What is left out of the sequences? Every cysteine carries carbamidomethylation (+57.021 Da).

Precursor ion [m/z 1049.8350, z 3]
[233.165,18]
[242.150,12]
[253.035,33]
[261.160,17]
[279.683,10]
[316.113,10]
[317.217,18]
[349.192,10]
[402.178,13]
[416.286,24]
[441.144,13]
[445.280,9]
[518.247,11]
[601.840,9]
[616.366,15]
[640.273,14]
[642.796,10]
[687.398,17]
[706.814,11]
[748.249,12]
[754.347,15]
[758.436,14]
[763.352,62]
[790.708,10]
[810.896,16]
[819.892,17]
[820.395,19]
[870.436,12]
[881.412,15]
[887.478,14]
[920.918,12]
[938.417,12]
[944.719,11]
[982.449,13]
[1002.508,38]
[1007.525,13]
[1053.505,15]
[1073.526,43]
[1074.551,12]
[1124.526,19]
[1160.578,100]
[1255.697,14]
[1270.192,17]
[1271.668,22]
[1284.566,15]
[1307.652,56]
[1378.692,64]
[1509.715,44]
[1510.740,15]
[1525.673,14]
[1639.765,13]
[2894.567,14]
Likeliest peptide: SHAGSAELQTAACQLLMAFSADEAAAEVIGK
Estimated confidence: 0.90
PTMs: only the fixed ones | Elemental formula: C133H215N37O47S2 | Precursor error: -5.7 ppm | Explained intensity: 70% | From protein: Serine/threonine kinase-like domain-containing protein STKLD1 (NEMVEDRAFT_v1g204287, A7RZ36) | Residues: 362-392 | Taxon: Nematostella vectensis
Peak annotations:
[233.165,18] "?"
[242.150,12] "internal LQ"
[253.035,33] "?"
[261.160,17] "?"
[279.683,10] "?"
[316.113,10] "internal ADE"
[317.217,18] "y3"
[349.192,10] "?"
[402.178,13] "internal CQL"
[416.286,24] "y4"
[441.144,13] "?"
[445.280,9] "?"
[518.247,11] "b11-H2O++"
[601.840,9] "?"
[616.366,15] "y6"
[640.273,14] "b7"
[642.796,10] "b13++"
[687.398,17] "y7"
[706.814,11] "b14++"
[748.249,12] "?"
[754.347,15] "b15-H2O++"
[758.436,14] "y8"
[763.352,62] "b15++"
[790.708,10] "?"
[810.896,16] "b16-H2O++"
[819.892,17] "b16++"
[820.395,19] "b16++ M+1"
[870.436,12] "?"
[881.412,15] "b9"
[887.478,14] "y9"
[920.918,12] "?"
[938.417,12] "?"
[944.719,11] "?"
[982.449,13] "b10"
[1002.508,38] "y10"
[1007.525,13] "?"
[1053.505,15] "b11"
[1073.526,43] "y11"
[1074.551,12] "?"
[1124.526,19] "b12"
[1160.578,100] "y12"
[1255.697,14] "?"
[1270.192,17] "?"
[1271.668,22] "?"
[1284.566,15] "b13"
[1307.652,56] "y13"
[1378.692,64] "y14"
[1509.715,44] "y15"
[1510.740,15] "?"
[1525.673,14] "?"
[1639.765,13] "?"
[2894.567,14] "?"

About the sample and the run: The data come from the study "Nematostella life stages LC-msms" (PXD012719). Taxon: Nematostella vectensis. The protein sample was treated with trypsin for digestion. Data were collected with HCD fragmentation on Q Exactive.